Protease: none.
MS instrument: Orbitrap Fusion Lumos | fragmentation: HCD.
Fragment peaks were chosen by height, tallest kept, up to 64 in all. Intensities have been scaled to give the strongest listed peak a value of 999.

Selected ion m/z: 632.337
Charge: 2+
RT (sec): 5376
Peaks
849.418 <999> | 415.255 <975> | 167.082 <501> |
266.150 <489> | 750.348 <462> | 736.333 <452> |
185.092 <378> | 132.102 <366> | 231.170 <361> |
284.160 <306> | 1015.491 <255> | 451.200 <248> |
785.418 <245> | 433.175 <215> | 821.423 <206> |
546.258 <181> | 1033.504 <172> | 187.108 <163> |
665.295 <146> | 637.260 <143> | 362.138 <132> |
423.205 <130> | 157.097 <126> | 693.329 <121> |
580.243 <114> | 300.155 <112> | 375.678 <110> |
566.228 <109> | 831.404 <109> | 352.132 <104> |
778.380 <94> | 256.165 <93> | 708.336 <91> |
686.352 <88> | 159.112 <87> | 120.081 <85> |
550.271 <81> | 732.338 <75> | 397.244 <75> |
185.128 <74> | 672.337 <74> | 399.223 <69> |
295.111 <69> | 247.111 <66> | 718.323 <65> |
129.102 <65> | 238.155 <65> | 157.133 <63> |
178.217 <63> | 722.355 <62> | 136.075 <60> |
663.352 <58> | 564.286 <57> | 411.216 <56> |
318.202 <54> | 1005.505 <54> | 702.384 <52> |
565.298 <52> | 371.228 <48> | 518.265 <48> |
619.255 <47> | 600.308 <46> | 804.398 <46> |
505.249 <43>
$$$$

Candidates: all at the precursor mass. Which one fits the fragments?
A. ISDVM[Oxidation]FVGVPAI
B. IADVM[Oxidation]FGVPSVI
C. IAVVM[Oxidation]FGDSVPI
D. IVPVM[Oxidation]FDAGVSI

Answer: B

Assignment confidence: near certain, 99%
Explained peaks:
120.081  immonium F
129.102  internal-GV-CO
132.102  y1
157.097  internal-GV
157.133  a2
159.112  internal-SV-CO
167.082  internal-PS-H2O
185.092  internal-PS
185.128  b2
187.108  internal-SV
231.170  y2
247.111  internal-VM[Oxidation]
266.150  internal-VPS-H2O
284.160  internal-VPS
295.111  internal-M[Oxidation]F
300.155  b3
318.202  y3
352.132  internal-M[Oxidation]FG
362.138  internal-DVM[Oxidation]
371.228  a4
397.244  y4-H2O
399.223  b4
415.255  y4
433.175  internal-ADVM[Oxidation]
451.200  internal-VM[Oxidation]FG
518.265  a5
546.258  b5
686.352  b7-CH4SO
693.329  b6
722.355  a7
732.338  b7-H2O
750.348  b7
785.418  b8-CH4SO
821.423  a8
831.404  b8-H2O
849.418  b8
1005.505  a10
1015.491  b10-H2O
1033.504  b10